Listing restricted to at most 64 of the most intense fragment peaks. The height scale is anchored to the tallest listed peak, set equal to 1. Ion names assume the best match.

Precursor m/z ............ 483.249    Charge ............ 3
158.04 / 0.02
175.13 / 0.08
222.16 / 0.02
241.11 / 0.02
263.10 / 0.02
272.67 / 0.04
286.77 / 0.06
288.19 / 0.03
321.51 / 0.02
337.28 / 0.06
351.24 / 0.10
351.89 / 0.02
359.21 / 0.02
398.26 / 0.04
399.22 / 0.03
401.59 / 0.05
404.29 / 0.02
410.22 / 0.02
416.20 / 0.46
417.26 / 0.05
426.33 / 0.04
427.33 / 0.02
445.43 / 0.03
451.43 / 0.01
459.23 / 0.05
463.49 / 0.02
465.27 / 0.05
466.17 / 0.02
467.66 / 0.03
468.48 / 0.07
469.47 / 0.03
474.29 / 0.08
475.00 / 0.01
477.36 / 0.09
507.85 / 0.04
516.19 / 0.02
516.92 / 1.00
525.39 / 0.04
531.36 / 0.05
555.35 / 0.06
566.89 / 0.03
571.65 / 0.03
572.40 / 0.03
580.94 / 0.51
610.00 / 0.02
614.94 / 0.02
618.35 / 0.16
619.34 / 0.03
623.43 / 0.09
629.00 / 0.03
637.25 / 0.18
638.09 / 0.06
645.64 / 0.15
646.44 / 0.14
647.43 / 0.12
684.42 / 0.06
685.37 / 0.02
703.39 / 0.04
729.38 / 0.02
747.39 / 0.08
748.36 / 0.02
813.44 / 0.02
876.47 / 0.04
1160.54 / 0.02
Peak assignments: {"175.13": "y1 +R", "288.19": "y2 +I", "416.20": "y3 +Q", "531.36": "y4 +D", "618.35": "y5 +S", "747.39": "y6 +E", "876.47": "y7 +E", "222.16": "b2^2+ +[TMT6plex]-GR", "286.77": "b3^2+ +E", "351.24": "b4^2+ +E", "459.23": "b6^2+ +ES", "516.92": "b7^2+ +D", "1160.54": "b8 +Q", "580.94": "b8^2+", "637.25": "b9^2+ +I", "398.26": "y3-H2O", "729.38": "y6-H2O", "426.33": "b2-NH3", "555.35": "b3-NH3", "684.42": "b4-NH3", "507.85": "b7-H2O^2+", "477.36": "parent-H2O^3+", "417.26": "y3 isotope", "619.34": "y5 isotope", "685.37": "b4-NH3 isotope", "748.36": "y6 isotope"}
Suggested sequence: [TMT6plex]-GREEESDQIR
Posterior probability: 0.99
Other candidates: none close
Mods: a TMT 6/10/11-plex tag on the N-terminus | Theoretical neutral mass: 1446.7266 Da | Explained intensity: 68% | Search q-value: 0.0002 | Species: Homo sapiens | Precursor neutral mass: 1446.725 Da | Order taken from the database: G1-R2

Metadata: Taxonomy: Homo sapiens. Recorded for this sample: fraction: 2. Digestion of the proteins employed trypsin. These are CID spectra acquired on Orbitrap Fusion Lumos. MS2 resolution: low (0.5 m/z tolerance).